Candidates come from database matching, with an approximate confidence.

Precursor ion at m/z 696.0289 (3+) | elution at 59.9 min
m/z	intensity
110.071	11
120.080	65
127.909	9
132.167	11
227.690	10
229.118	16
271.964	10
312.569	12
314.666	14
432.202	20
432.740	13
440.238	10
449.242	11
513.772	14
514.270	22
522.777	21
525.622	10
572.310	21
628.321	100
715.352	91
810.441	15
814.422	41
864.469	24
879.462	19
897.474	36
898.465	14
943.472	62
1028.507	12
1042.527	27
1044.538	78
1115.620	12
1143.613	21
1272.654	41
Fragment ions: 432.20 [y3]; 628.32 [y5]; 314.67 [y5++]; 715.35 [y6]; 814.42 [y7]; 943.47 [y8]; 1042.53 [y9]; 810.44 [b7]; 897.47 [b8]; 449.24 [b8++]; 1044.54 [b9]; 522.78 [b9++]; 1143.61 [b10]; 572.31 [b10++]; 1272.65 [b11]; 879.46 [b8-H2O]; 440.24 [b8-H2O++]; 513.77 [b9-H2O++]; 1115.62 [a10]; 229.12 [internal-VE]; 120.08 [F immonium]
Candidate peptides:
1. RPLSIQDSFVEVSPVC[Carbamidomethyl]PR, probable, 90%
PTMs: carbamidomethylation on C16
Share of listed intensity explained: 82%
Cleavages seen: 8 of 17
Protein: Semaphorin-4B (SEMA4B, Q9NPR2)
Position in protein: 806-823
Species: Homo sapiens
Precursor neutral mass: 2085.065 Da

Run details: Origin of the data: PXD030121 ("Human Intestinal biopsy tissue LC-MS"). The sample was taken from Homo sapiens. The sample: material: colon biopsy tissue; clinical group: severe ulcerative colitis; treatment: none (no infliximab history). Enzyme used for proteolysis: trypsin. Acquired on Orbitrap Exploris 480 with HCD.